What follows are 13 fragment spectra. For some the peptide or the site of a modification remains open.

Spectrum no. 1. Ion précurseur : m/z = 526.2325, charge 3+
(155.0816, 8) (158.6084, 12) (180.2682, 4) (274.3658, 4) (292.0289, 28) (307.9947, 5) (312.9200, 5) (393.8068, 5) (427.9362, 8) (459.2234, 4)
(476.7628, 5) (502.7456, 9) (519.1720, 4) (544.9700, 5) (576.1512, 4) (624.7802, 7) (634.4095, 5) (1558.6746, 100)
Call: QAEDESDREVEGGR (0.60) / anything else (0.40)
Peak labels: y8^2 459.2234, y9^2 502.7456, y11^2 624.7802

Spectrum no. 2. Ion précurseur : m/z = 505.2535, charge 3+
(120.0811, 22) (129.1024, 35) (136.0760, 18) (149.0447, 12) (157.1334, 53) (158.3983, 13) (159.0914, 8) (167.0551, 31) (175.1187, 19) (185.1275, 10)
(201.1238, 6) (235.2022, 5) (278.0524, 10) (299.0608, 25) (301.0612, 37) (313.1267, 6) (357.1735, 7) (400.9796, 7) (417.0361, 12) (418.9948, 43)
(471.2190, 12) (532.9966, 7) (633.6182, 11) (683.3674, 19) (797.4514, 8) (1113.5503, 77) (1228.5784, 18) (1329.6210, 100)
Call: ALTDFMVEFERR (0.90)
Share of listed intensity explained: 47% | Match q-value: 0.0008 | Protein's organism: Escherichia coli | Residues the ladder does not order: A1-L2, F5-R11
Peak labels: immonium F 120.0811, a2 157.1334, y1 175.1187, b2 185.1275, y8 1113.5503, y9 1228.5784, y10 1329.6210

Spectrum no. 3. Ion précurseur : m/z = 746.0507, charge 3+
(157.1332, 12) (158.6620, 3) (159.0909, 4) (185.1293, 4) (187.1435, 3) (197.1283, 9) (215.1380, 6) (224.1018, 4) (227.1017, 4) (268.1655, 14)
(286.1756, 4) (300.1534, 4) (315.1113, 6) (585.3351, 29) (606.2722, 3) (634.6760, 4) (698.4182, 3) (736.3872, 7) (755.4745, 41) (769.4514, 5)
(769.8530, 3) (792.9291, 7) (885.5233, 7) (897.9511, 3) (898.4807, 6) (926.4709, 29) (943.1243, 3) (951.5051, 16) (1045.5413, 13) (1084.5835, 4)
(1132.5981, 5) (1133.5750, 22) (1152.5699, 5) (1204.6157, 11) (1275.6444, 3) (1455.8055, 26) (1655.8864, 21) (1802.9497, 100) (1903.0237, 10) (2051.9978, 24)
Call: AIDAAERAQPEWEALPAIER (0.90)
Share of listed intensity explained: 26% | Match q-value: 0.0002 | Protein's organism: Escherichia coli | Residues the ladder does not order: A1-I2, E6-Q9, P10-E11, W12-E13, P16-R20
Peak labels: a2 157.1332, immonium W 159.0909, b2 185.1293, b3 300.1534, y5 585.3351, y6 698.4182, y7 769.4514, b14^2 769.8530, y15^2 897.9511, b9 926.4709, y9 1084.5835, b11 1152.5699, y18 2051.9978

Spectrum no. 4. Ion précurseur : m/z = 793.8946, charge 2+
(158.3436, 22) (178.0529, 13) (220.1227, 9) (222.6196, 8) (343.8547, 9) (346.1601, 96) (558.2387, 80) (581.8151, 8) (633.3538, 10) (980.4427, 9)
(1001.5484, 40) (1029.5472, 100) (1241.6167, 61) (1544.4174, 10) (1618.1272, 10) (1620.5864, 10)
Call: GRLNTTLC[Carbamidomethyl]IPDPTE (0.60) / anything else (0.40)
Peak labels: y3 346.1601, y5 558.2387, b9 1029.5472, b11 1241.6167

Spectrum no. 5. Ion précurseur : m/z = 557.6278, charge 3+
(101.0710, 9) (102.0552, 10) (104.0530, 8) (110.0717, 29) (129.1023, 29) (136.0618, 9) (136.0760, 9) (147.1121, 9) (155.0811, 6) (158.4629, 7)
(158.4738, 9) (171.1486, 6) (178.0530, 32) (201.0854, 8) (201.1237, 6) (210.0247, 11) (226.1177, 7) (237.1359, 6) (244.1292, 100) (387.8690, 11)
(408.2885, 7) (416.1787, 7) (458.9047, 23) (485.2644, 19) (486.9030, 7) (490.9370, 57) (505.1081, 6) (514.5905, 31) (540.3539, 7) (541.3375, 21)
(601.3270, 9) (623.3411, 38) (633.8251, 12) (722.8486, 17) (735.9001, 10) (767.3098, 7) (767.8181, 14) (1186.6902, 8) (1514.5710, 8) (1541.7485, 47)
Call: EAPQTLAQEVDRSVK (0.60) / anything else (0.40)
Peak labels: immonium Q 101.0710, a1 102.0552, y1-18 129.1023, y1 147.1121, b2 201.0854, y13^3 490.9370, y11^2 623.3411, y13^2 735.9001

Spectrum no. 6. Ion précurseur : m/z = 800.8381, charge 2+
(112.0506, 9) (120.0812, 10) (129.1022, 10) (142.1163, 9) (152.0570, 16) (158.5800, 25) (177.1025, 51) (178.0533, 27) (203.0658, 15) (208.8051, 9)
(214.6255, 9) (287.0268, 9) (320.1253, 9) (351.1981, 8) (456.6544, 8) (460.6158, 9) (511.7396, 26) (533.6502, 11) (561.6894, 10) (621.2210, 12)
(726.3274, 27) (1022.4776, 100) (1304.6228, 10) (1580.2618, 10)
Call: GFDSGDPAQC[Carbamidomethyl]NTFGK (0.90)
Share of listed intensity explained: 56% | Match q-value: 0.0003 | Protein's organism: Escherichia coli | Residues the ladder does not order: G1-D3, S4-D6, P7-Q9, C10-K15
Peak labels: immonium F 120.0812, y1-18 129.1022, a2 177.1025, int DS 203.0658, b3 320.1253, y9^2 511.7396, y6 726.3274, y9 1022.4776

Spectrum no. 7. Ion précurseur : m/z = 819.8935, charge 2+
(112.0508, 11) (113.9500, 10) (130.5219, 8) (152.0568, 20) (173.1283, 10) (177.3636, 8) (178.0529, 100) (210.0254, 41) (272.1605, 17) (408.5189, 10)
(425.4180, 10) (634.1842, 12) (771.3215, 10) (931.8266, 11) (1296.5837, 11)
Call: TVAAMSDFAAGANIDGK (0.60) / anything else (0.40)
Peak labels: a2 173.1283, b3 272.1605, y13 1296.5837

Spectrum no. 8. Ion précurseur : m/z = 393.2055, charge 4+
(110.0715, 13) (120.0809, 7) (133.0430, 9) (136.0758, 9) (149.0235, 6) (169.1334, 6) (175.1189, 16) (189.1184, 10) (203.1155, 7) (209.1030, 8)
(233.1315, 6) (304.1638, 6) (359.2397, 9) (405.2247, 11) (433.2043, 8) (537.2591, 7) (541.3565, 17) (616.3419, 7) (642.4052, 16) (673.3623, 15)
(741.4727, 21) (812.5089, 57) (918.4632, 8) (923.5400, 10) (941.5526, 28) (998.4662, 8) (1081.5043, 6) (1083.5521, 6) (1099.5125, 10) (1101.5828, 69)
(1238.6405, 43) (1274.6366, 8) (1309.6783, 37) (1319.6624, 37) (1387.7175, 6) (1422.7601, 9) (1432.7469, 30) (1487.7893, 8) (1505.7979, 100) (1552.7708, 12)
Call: M[Oxidation]LAHC[Carbamidomethyl]EAVTPIRR (0.99)
Share of listed intensity explained: 52% | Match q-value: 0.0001 | Protein's organism: Escherichia coli | Residues the ladder does not order: P10-R12
Peak labels: immonium H 110.0715, immonium C(cam) 133.0430, y1 175.1189, int AH 209.1030, a2 233.1315, b4-64 405.2247, y4 541.3565, y5 642.4052, y6 741.4727, y7 812.5089, y8-18 923.5400, y8 941.5526, y9 1101.5828, y10 1238.6405, y11 1309.6783, y12 1422.7601

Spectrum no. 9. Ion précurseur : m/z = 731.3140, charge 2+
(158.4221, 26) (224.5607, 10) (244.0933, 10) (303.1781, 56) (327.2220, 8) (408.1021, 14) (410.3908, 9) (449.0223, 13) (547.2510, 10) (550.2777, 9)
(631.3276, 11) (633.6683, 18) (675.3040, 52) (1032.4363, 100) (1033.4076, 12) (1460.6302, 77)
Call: GGESVNDQGAEDQR (0.90)
Share of listed intensity explained: 53% | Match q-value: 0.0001 | Protein's organism: Escherichia coli | Residues the ladder does not order: G1-E3, S4-V5, N6-Q8, G9-A10, E11-D12, Q13-R14
Peak labels: b3 244.0933, y2 303.1781, y4 547.2510, y6 675.3040, y9 1032.4363

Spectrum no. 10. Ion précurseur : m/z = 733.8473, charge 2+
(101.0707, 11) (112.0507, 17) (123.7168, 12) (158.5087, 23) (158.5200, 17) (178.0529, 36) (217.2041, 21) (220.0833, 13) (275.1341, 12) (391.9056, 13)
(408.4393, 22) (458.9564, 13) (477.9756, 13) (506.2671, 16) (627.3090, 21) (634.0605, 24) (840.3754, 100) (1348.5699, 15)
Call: AAQGEAVPDAATAASH (0.60) / anything else (0.40)
Peak labels: immonium Q 101.0707, b7 627.3090, y9 840.3754

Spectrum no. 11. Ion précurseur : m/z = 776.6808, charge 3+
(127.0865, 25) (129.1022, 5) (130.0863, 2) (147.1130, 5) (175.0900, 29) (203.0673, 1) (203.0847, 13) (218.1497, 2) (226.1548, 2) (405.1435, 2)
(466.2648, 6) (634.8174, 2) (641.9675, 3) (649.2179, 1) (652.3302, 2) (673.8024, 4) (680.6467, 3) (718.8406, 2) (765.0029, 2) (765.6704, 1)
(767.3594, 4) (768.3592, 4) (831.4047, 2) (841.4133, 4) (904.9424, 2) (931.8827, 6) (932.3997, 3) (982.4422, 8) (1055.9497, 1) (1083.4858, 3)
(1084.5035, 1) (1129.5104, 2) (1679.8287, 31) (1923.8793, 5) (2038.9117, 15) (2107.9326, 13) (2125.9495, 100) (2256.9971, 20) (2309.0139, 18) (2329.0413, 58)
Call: AMSDDEPKQDKTSQDADFTAK (0.99)
Share of listed intensity explained: 70% | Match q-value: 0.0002 | Protein's organism: Escherichia coli | Residues the ladder does not order: P7-K11, S13-Q14, A16-D17, F18-T19
Peak labels: y1-18 129.1022, y1-17 130.0863, y1 147.1130, a2 175.0900, int SD 203.0673, b2 203.0847, y2 218.1497, int PK 226.1548, b4 405.1435, y4 466.2648, b6 649.2179, y6 652.3302, b12^2 673.8024, y13-18^2 718.8406, y7 767.3594, y15-18^2 831.4047, y16^2 904.9424, b17^2 931.8827, y9 982.4422, b19^2 1055.9497, y10 1083.4858, y15 1679.8287, y17 1923.8793, y18 2038.9117, y19-18 2107.9326, y19 2125.9495, y20 2256.9971

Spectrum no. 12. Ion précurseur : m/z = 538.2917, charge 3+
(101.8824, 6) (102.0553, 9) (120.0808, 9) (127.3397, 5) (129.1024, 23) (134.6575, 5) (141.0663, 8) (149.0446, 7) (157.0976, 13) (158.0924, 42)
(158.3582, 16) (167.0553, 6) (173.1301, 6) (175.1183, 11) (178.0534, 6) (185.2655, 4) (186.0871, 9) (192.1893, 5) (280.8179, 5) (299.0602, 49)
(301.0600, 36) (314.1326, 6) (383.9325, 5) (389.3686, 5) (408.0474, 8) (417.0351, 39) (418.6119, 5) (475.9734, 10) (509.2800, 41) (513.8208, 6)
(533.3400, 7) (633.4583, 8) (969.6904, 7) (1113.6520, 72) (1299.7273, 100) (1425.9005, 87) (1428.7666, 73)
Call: SPEWSAFGIRPPLR (0.90)
Share of listed intensity explained: 50% | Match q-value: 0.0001 | Protein's organism: Escherichia coli | Residues the ladder does not order: A6-L13
Peak labels: immonium E 102.0553, immonium F 120.0808, a2 157.0976, y1-17 158.0924, y1 175.1183, b3 314.1326, y13^3 509.2800, y9^2 513.8208, y10 1113.6520, y11 1299.7273, y12 1428.7666

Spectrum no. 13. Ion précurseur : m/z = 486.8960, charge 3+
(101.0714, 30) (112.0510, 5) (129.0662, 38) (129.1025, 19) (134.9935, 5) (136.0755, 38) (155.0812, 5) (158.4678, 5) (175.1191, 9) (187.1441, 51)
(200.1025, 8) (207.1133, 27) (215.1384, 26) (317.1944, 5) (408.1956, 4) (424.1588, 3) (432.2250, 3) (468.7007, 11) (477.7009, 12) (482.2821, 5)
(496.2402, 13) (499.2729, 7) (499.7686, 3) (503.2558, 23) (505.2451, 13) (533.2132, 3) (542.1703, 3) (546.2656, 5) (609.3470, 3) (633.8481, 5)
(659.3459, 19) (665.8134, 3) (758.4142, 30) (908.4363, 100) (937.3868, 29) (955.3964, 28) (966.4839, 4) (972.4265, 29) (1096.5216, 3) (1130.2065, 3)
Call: GAAYSTPDEKYEK (0.90)
Share of listed intensity explained: 41% | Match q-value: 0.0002 | Protein's organism: Escherichia coli | Residues the ladder does not order: G1-A2, P7-K13
Peak labels: a2 101.0714, b2 129.0662, y1-18 129.1025, immonium Y 136.0755, b3 200.1025, y8-18^2 496.2402, y8^2 505.2451, y11^2 665.8134, y7 908.4363, y9 1096.5216

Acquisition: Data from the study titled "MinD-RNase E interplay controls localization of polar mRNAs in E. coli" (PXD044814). This one is from Escherichia coli. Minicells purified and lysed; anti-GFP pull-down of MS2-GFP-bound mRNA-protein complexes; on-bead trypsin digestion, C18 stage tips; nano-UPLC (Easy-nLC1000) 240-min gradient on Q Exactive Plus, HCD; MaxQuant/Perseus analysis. Proteins were digested with trypsin. The mass spectrometer was Q Exactive Plus. The peak lists were processed by MaxQuant, which moves fragments of known charge to their 1+ m/z.